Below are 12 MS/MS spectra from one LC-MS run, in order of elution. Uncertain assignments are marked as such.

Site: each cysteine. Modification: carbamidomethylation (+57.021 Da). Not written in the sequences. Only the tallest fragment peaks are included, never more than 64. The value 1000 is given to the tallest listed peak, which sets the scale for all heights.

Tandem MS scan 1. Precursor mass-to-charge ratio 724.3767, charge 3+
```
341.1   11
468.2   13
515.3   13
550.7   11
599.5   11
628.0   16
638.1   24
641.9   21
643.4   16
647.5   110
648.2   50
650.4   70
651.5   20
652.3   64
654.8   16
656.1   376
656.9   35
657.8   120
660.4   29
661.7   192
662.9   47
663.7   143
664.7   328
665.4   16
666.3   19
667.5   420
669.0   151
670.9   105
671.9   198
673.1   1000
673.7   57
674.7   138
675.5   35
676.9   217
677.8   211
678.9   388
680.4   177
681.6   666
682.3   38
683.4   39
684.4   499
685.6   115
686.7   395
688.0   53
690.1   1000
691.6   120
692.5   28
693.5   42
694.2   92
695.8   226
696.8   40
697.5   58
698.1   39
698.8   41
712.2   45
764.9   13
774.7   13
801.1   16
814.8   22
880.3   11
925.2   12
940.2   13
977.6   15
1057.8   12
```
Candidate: unassigned

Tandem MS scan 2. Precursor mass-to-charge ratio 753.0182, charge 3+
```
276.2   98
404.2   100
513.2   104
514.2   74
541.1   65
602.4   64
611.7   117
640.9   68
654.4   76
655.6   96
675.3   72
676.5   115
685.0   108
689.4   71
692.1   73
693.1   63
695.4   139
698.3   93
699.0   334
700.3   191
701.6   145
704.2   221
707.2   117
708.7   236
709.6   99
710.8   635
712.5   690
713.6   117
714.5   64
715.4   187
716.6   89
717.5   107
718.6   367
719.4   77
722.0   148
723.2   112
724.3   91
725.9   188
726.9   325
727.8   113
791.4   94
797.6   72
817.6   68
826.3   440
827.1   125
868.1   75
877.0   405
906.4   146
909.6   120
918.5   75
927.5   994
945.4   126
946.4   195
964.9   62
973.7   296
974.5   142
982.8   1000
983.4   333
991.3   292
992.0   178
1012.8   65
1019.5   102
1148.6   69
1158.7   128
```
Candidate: FKQTTGSGSSQELDHEQYSK
Estimated confidence: 0.99
Labelled peaks: 654.4 [y5], 791.4 [y6], 906.4 [y7], 1019.5 [y8], 1148.6 [y9], 725.9 [y12++], 826.3 [y15++], 877.0 [y16++], 927.5 [y17++], 991.3 [y18++], 704.2 [y19+++], 276.2 [b2], 404.2 [b3], 676.5 [b13++], 1012.8 [b18++], 817.6 [y15-H2O++], 868.1 [y16-H2O++], 918.5 [y17-H2O++]

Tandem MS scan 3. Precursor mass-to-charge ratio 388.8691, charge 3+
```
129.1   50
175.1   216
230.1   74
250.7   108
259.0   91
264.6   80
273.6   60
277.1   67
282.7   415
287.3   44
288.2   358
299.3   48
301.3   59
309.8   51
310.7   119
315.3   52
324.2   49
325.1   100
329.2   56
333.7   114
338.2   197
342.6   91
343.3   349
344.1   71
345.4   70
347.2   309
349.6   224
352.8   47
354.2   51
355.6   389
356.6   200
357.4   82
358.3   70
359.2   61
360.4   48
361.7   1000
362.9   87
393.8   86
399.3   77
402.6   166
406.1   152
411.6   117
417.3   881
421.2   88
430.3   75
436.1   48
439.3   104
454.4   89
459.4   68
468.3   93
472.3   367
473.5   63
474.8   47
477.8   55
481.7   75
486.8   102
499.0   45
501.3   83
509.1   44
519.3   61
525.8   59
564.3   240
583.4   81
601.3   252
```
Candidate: KTLEEM(ox)ELR
Estimated confidence: 0.99
Labelled peaks: 175.1 [y1], 288.2 [y2], 417.3 [y3], 564.3 [y4], 282.7 [y4++], 347.2 [y5++], 411.6 [y6++], 468.3 [y7++], 230.1 [b2], 343.3 [b3], 472.3 [b4], 601.3 [b5], 301.3 [b5++], 439.3 [b7++], 399.3 [y3-H2O], 486.8 [b8-H2O++], 315.3 [a3]

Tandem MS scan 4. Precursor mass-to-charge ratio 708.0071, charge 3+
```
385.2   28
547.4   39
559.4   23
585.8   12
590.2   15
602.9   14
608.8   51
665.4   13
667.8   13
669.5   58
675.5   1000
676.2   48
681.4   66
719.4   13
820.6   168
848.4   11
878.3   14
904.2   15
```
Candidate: no confident match

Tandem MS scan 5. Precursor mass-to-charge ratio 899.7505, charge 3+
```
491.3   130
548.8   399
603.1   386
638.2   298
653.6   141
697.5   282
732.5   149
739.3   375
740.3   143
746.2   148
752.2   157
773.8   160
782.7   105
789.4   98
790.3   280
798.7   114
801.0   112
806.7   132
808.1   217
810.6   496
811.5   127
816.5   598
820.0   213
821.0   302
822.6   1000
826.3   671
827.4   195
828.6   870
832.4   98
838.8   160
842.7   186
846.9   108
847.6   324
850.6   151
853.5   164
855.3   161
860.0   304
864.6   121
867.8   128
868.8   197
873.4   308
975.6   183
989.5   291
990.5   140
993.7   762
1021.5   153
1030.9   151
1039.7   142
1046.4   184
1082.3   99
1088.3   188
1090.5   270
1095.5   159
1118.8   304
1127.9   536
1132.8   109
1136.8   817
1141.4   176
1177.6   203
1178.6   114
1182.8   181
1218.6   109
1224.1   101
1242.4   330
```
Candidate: TLPNPPPEEASTGTQSTYSTM(ox)GTASR
Estimated confidence: 0.99
Labelled peaks: 491.3 [y5], 638.2 [y6], 739.3 [y7], 826.3 [y8], 989.5 [y9], 1090.5 [y10], 1177.6 [y11], 732.5 [y14++], 782.7 [y15++], 1039.7 [y20++], 1088.3 [y21++], 1136.8 [y22++], 1242.4 [y24++], 975.6 [b9], 1046.4 [b10], 1132.8 [b22++], 1218.6 [b24++], 740.3 [y7 13C], 827.4 [y8 13C], 990.5 [y9 13C], 1178.6 [y11 13C]

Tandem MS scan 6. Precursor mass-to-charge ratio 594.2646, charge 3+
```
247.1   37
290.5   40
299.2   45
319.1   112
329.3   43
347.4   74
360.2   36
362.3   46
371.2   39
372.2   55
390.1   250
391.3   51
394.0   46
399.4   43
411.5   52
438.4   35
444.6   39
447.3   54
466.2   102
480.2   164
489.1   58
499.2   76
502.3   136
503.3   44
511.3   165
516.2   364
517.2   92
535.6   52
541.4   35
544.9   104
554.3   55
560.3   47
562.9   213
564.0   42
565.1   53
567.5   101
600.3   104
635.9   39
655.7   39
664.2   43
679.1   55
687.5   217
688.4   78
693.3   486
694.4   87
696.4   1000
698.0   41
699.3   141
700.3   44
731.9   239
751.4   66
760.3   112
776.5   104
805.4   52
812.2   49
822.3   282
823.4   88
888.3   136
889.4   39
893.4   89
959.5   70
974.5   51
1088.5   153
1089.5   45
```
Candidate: ASACPLCQAELNM(ox)GSR
Estimated confidence: 0.99
Labelled peaks: 319.1 [y3], 466.2 [y4], 693.3 [y6], 822.3 [y7], 893.4 [y8], 447.3 [y8++], 511.3 [y9++], 696.4 [y12++], 776.5 [y13++], 390.1 [b4], 600.3 [b6], 760.3 [b7], 888.3 [b8], 959.5 [b9], 480.2 [b9++], 1088.5 [b10], 544.9 [b10++], 731.9 [b13++], 502.3 [y9-H2O++], 687.5 [y12-H2O++], 372.2 [b4-H2O], 391.3 [b4 13C], 694.4 [y6 13C], 823.4 [y7 13C], 889.4 [b8 13C], 1089.5 [b10 13C]

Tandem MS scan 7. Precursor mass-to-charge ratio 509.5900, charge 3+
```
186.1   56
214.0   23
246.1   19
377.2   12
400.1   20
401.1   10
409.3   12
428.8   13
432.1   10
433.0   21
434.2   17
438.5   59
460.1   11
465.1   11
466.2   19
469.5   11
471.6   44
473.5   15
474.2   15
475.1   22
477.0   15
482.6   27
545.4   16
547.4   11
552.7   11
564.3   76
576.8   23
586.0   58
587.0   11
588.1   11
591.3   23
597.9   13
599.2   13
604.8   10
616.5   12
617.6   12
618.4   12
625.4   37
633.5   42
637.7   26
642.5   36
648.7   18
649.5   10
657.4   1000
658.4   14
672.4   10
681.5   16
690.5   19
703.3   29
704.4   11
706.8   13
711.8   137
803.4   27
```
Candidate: NVWM(ox)INHLQEAR
Estimated confidence: 0.99
Labelled peaks: 564.3 [y9++], 657.4 [y10++], 214.0 [b2], 576.8 [b9++], 186.1 [a2]

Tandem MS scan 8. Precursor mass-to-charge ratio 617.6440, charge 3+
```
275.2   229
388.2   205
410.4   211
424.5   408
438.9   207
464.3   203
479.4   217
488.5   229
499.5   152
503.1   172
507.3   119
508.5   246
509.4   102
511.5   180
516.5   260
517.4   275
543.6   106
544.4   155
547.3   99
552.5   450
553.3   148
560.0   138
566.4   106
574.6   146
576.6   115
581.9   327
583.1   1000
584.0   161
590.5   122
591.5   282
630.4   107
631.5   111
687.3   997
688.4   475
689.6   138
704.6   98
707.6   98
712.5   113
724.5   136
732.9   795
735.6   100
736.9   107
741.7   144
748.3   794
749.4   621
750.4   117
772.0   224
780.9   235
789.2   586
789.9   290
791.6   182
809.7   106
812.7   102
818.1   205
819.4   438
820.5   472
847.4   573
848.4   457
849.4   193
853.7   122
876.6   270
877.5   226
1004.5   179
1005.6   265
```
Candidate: VSSLSAPFSQNTEVEQK
Estimated confidence: 0.90
Labelled peaks: 275.2 [y2], 847.4 [y7], 424.5 [y7++], 488.5 [y8++], 732.9 [y13++], 438.9 [b9++], 1004.5 [b10], 560.0 [b11++], 503.1 [y4 or b10++], 876.6 [y16++ or b9]

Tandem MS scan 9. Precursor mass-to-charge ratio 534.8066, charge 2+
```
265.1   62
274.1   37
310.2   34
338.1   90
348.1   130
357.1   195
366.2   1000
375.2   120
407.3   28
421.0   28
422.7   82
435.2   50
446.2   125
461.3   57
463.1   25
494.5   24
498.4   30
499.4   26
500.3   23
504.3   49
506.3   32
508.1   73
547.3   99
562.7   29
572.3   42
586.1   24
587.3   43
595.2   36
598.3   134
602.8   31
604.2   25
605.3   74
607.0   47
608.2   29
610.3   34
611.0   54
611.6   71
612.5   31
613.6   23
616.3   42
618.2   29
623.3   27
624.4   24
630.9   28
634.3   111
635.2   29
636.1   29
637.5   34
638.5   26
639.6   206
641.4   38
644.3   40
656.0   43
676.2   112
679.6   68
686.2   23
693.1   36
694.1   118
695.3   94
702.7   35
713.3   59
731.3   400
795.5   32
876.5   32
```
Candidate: (pyro)-QLLPSTATVR
Estimated confidence: 0.99
Labelled peaks: 375.2 [y3], 446.2 [y4], 547.3 [y5], 634.3 [y6], 731.3 [y7], 366.2 [y7++], 422.7 [y8++], 338.1 [b3], 435.2 [b4], 623.3 [b6], 795.5 [b8], 616.3 [y6-H2O], 713.3 [y7-H2O], 504.3 [b5-H2O], 605.3 [b6-H2O], 876.5 [b9-H2O], 310.2 [a3], 407.3 [a4], 357.1 [y3-H2O or y7-H2O++], 635.2 [y6 13C]

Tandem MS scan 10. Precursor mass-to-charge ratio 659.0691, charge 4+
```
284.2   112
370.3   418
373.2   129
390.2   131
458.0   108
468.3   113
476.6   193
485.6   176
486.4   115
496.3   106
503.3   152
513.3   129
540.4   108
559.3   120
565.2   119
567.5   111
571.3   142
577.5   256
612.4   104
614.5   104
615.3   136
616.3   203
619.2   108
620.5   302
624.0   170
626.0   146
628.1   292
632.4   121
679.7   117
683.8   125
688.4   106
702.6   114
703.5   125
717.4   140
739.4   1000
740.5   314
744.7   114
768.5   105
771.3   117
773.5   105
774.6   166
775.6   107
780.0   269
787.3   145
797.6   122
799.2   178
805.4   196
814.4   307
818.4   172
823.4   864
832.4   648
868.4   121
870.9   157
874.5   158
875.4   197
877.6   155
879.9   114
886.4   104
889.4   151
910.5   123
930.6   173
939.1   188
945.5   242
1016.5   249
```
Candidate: AMSSVGIQTISDCSVQTEPEQLPR
Estimated confidence: 0.90
Labelled peaks: 513.3 [y4], 739.4 [y6], 370.3 [y6++], 868.4 [y7], 780.0 [y13++], 823.4 [y14++], 879.9 [y15++], 930.6 [y16++], 774.6 [b8], 875.4 [b9], 814.4 [y14-H2O++], 740.5 [y6 13C], 775.6 [b8 13C]

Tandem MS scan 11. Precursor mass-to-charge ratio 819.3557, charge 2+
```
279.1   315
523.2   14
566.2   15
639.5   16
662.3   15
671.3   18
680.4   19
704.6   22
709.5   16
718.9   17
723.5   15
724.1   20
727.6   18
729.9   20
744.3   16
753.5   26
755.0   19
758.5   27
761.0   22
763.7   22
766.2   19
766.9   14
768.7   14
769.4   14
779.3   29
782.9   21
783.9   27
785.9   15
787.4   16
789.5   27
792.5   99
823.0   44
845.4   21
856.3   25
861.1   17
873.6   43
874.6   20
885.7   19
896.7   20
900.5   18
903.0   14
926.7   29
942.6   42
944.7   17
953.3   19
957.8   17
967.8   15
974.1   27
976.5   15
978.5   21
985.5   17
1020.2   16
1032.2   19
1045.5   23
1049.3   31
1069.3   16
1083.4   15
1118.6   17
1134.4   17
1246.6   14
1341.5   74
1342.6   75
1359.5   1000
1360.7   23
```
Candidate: no confident match

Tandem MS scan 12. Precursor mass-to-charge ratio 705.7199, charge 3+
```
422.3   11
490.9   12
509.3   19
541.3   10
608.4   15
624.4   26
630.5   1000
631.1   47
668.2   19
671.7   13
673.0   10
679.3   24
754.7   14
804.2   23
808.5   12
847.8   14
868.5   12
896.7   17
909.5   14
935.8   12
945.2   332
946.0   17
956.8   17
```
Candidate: ILPGGAAEQAGKLTEAVSAFGK
Estimated confidence: 0.90
Labelled peaks: 679.3 [y7], 945.2 [y20++], 630.5 [y20+++], 631.1 [y13-H2O++]

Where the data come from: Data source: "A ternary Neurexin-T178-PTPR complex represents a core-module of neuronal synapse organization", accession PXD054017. Species in the dataset: Mus musculus and Rattus norvegicus. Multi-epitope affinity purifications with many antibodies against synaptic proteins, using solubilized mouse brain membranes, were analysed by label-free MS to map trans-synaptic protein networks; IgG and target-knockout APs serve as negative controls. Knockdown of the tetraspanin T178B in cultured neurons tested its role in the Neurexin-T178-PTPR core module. Experimental condition: material: brain membrane fraction; treatment: affinity purification with anti-NXPH1; method: Orbitrap Elite, CID top10. Proteolysis was carried out with trypsin. Frag. method: CID. Fragment masses are of low resolution, good to about 0.5 m/z.